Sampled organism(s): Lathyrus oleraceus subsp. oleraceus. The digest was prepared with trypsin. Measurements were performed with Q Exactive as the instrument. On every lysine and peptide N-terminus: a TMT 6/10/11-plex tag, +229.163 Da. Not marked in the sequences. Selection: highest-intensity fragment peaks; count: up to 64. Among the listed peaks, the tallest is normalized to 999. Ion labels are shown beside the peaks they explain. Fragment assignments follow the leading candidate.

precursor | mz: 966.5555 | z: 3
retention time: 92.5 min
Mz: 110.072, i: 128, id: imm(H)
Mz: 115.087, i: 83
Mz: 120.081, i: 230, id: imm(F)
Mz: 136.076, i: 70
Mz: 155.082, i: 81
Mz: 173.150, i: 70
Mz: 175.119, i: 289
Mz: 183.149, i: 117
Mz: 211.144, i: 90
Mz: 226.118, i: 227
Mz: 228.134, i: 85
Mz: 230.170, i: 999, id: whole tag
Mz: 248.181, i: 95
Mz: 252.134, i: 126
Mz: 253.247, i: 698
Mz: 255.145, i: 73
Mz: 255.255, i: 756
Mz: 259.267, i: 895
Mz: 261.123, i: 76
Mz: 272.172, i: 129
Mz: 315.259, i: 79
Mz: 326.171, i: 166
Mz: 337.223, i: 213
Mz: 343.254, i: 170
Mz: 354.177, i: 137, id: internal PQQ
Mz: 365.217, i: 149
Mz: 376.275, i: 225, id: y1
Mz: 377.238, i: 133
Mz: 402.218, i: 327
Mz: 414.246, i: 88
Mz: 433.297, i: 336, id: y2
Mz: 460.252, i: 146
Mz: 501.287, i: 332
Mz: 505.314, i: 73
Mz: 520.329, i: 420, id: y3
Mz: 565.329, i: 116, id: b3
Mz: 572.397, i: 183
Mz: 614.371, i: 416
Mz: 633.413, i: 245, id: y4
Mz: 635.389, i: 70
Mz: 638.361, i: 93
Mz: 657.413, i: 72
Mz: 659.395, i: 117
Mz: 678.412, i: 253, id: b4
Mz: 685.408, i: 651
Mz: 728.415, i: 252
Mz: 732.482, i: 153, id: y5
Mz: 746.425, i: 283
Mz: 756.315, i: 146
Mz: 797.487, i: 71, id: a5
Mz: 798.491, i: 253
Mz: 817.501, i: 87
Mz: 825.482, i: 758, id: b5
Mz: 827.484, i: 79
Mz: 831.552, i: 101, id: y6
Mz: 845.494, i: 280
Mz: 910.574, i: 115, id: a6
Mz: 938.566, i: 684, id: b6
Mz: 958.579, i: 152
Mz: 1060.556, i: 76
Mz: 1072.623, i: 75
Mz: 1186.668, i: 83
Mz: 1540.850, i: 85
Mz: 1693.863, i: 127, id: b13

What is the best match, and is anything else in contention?
PHTIFLPQQTDADFILVVLSGK (confident, 99%)

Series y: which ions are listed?
y1, y2, y3, y4, y5 and y6.

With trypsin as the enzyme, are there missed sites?
Missed cleavages: none.

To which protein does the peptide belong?
Cupin type-1 domain-containing protein (KIW84_050650, A0A9D5AEW2, Pisum sativum), residues 82 to 103; number of other genes with the same peptide: 3.

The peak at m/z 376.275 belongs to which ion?
For m/z 376.275, the assignment is y1: the last residue (K), charge 1+.